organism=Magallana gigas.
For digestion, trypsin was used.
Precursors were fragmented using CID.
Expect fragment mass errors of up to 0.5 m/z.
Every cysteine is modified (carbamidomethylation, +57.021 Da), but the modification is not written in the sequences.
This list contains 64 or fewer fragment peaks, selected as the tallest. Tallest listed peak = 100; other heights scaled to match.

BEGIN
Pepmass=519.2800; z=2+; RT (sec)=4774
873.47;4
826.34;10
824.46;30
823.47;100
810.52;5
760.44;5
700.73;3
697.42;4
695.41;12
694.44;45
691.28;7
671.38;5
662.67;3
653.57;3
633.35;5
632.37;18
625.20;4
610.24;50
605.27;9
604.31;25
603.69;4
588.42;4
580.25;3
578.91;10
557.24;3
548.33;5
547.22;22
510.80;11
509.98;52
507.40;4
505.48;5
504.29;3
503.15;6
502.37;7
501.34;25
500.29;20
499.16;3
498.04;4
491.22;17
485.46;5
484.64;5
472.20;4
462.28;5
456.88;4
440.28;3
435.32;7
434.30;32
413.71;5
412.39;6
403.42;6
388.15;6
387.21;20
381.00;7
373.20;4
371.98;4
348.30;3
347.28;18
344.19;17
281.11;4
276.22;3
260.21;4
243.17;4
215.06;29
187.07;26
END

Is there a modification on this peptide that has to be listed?
No modifications to list.

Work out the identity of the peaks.
347.28 → y3
434.30 → y4
547.22 → y5
694.44 → y6
823.47 → y7
215.06 → b2
344.19 → b3
491.22 → b4
604.31 → b5
691.28 → b6
873.47 → b8-H2O
187.07 → a2
509.98 → precursor-H2O^2+
435.32 → y4 isotope
548.33 → y5 isotope
605.27 → b5 isotope
695.41 → y6 isotope
824.46 → y7 isotope

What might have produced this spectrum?
DVEFISTVK, probability 99%

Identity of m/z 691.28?
The ion b6 accounts for m/z 691.28: the first 6 residues (DVEFIS), charge 1+.